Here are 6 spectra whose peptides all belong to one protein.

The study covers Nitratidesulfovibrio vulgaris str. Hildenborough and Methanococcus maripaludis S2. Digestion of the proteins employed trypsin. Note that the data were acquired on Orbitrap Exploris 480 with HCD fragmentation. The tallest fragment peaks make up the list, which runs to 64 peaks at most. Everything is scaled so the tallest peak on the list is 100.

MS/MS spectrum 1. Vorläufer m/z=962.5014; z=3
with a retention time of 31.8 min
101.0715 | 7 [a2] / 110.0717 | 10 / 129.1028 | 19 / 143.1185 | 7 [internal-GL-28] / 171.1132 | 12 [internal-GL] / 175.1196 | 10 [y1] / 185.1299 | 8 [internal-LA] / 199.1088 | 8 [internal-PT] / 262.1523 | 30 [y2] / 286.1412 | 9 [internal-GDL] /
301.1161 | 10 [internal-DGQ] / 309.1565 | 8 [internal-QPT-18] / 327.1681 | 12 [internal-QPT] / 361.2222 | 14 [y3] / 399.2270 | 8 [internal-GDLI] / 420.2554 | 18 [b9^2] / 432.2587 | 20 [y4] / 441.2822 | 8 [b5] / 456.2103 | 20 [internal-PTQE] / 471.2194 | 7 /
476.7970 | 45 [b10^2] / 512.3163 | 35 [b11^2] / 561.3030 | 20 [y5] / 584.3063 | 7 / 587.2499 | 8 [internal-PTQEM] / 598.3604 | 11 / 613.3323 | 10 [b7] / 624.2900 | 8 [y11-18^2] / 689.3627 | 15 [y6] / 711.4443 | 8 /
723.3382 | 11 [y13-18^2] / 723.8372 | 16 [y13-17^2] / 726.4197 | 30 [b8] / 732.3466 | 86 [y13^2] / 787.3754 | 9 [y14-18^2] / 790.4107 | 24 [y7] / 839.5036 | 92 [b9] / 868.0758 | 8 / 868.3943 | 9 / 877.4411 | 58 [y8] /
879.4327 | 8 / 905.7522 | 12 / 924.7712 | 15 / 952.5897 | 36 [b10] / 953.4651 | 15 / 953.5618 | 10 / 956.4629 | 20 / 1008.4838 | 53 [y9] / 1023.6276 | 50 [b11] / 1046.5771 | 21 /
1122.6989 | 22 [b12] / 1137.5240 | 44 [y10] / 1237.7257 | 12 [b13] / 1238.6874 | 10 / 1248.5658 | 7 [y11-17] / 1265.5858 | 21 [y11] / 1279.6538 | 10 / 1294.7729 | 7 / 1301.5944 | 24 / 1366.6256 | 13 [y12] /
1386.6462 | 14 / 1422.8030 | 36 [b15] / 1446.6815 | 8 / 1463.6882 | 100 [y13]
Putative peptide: AGLKAGDLILAVDGQPTQEMSTQEAVSR, probability 0.99

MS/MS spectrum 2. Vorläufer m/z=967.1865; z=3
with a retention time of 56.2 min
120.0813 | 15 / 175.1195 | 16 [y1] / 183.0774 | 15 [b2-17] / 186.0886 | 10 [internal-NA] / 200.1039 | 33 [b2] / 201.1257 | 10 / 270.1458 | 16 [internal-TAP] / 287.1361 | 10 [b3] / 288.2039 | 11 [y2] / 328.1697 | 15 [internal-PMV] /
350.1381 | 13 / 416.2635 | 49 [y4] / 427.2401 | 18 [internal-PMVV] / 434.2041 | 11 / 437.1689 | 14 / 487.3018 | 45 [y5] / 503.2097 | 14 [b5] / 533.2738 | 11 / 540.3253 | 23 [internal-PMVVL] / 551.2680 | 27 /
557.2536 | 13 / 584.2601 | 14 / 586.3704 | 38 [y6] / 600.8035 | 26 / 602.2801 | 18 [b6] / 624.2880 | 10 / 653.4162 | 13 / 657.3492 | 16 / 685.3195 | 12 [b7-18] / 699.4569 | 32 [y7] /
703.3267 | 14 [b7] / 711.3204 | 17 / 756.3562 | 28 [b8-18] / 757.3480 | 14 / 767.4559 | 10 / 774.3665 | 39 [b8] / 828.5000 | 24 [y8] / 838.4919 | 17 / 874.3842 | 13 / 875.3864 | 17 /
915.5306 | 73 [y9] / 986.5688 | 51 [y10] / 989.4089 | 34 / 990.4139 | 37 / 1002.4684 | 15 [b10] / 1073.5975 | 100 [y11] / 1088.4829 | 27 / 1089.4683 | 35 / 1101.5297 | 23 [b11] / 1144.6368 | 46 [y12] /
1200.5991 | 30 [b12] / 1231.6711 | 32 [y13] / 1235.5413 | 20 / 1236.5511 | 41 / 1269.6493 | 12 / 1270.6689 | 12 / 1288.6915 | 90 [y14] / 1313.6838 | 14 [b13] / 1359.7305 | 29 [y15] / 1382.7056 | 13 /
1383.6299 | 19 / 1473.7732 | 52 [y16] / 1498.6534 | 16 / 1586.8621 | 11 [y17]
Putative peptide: AQSTDVTAPMVVLINAGSASASEIVAGALR, probability 0.99
Apparently also in the isolation window: ISSFDFFVDYSGSMAMK, 2+, precursor 966.44. Ions: 201.1257 (b2), 624.2880 (y6), 711.3204 (y7), 874.3842 (y8), 989.4089 (y9), 1088.4829 (y10), 1235.5413 (y11)

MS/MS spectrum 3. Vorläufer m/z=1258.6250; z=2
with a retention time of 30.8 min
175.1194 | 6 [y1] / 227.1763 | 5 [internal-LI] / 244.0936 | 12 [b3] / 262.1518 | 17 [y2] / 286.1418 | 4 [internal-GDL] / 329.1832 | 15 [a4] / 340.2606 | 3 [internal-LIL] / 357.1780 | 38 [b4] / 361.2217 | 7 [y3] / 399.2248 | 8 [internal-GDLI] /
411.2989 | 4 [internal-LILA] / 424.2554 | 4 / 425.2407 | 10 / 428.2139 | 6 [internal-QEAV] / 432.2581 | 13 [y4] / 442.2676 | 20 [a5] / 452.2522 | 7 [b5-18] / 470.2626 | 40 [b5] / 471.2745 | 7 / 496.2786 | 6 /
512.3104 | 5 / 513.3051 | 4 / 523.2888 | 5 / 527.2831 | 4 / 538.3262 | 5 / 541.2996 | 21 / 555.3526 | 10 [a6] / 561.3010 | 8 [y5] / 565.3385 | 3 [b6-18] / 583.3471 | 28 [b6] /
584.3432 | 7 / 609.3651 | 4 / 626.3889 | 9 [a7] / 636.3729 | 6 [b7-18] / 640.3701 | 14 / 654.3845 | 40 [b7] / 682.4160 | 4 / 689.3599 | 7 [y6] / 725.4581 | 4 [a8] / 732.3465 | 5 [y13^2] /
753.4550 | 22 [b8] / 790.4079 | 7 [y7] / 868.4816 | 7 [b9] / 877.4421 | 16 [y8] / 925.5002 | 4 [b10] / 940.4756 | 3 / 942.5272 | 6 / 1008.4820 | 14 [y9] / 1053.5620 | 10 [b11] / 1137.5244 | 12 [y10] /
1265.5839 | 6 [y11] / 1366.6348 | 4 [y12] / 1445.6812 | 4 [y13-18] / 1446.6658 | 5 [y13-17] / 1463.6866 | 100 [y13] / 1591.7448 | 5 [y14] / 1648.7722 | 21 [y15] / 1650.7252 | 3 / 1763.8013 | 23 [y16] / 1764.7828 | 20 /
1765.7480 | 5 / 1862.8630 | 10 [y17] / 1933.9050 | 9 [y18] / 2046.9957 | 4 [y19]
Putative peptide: AGDLILAVDGQPTQEMSTQEAVSR, probability 0.99

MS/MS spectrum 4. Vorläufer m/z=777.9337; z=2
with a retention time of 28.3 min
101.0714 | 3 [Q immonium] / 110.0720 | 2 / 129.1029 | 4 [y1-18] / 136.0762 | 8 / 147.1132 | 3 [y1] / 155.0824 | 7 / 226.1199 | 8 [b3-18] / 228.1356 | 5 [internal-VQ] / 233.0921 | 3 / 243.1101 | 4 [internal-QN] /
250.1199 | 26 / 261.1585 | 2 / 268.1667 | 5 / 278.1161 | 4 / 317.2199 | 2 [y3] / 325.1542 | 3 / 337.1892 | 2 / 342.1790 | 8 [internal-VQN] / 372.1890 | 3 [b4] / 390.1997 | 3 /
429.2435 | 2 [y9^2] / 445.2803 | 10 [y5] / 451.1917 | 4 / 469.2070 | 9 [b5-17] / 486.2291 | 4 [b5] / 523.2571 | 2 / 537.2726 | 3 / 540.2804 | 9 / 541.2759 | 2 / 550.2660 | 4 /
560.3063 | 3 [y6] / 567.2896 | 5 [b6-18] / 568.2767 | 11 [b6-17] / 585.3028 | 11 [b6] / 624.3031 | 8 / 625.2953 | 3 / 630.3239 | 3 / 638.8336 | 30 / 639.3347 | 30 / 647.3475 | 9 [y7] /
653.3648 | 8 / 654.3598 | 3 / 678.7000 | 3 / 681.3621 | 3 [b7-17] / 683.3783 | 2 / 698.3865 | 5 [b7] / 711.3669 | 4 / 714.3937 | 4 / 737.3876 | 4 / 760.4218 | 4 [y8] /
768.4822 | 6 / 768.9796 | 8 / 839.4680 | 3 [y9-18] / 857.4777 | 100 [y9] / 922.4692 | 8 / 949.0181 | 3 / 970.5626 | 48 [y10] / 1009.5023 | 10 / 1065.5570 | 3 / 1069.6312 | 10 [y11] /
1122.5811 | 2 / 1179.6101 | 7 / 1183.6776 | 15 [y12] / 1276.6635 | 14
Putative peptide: GSVQNVIPLSDGAGLK, probability 0.99
Apparently also in the isolation window: NYPGLSGQISFNEK, 2+, precursor 777.39. Ions: 278.1161 (b2), 390.1997 (y3), 537.2726 (y4), 624.3031 (y5), 737.3876 (y6), 922.4692 (y8), 1009.5023 (y9), 1122.5811 (y10), 1179.6101 (y11), 1276.6635 (y12)

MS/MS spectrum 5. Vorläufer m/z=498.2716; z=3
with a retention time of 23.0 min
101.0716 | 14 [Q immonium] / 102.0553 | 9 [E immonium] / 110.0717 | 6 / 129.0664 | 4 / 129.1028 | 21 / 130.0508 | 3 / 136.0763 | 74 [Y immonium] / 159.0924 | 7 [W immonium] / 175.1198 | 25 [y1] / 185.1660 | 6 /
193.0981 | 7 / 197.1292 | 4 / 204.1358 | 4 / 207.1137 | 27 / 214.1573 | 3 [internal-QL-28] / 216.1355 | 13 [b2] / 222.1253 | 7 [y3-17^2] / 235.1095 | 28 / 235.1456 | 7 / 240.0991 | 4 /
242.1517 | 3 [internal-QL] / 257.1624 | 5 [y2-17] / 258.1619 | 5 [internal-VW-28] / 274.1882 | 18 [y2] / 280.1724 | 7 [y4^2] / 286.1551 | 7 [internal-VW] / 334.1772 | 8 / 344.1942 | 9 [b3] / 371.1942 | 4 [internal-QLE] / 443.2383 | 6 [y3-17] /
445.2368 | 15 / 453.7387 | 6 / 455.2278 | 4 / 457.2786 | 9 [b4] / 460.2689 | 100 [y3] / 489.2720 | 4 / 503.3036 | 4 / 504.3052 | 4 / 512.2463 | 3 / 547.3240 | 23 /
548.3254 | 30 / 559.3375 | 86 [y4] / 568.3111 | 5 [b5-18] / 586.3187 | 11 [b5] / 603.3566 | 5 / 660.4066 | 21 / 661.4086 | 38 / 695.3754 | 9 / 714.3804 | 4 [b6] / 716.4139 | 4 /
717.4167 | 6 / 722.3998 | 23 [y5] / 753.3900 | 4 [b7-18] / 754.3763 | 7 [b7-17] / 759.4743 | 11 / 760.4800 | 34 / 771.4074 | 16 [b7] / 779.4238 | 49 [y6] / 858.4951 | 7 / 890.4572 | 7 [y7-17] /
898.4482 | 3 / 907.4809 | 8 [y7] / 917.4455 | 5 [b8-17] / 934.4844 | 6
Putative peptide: SKQLEQGYVWVR, probability 0.99
Apparently also in the isolation window: AYVISATIR, 2+, precursor 497.29. Ions: 235.1095 (b2), 334.1772 (b3), 547.3240 (y5), 660.4066 (y6), 759.4743 (y7)

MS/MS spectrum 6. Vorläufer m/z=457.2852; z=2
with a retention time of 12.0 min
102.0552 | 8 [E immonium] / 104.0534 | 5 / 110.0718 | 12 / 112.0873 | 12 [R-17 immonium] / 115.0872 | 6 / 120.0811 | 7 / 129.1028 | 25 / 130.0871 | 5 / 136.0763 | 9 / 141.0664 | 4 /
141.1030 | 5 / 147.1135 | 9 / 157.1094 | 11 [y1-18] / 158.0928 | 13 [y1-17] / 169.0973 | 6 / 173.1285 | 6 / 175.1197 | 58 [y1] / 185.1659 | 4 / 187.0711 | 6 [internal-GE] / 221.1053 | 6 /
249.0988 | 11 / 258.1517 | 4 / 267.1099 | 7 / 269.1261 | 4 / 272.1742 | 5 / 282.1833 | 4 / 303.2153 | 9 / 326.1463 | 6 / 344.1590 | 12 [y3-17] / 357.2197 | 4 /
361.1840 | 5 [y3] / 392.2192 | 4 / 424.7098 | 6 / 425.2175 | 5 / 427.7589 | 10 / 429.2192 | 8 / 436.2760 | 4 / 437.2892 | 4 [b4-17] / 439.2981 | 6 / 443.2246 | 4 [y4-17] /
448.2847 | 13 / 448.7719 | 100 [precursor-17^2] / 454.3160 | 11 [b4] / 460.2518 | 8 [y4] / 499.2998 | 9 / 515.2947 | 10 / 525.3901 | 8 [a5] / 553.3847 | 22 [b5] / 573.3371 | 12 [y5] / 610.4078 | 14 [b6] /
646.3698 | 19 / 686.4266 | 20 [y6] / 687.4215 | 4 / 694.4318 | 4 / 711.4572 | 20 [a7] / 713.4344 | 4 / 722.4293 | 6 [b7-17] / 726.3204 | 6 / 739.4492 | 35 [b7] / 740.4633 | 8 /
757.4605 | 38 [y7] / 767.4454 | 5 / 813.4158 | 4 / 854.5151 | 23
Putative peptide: RALLVGER, probability 0.99

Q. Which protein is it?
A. Carboxyl-terminal protease (DVU_2336, Q729L4, Nitratidesulfovibrio vulgaris).

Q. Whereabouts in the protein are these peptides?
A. AGLKAGDLILAVDGQPTQEMSTQEAVSR (121-148), AGDLILAVDGQPTQEMSTQEAVSR (125-148), SKQLEQGYVWVR (186-197), AQSTDVTAPMVVLINAGSASASEIVAGALR (271-300), RALLVGER (304-311), GSVQNVIPLSDGAGLK (316-331).

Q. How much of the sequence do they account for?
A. Of 428 residues, they cover 94 (22%).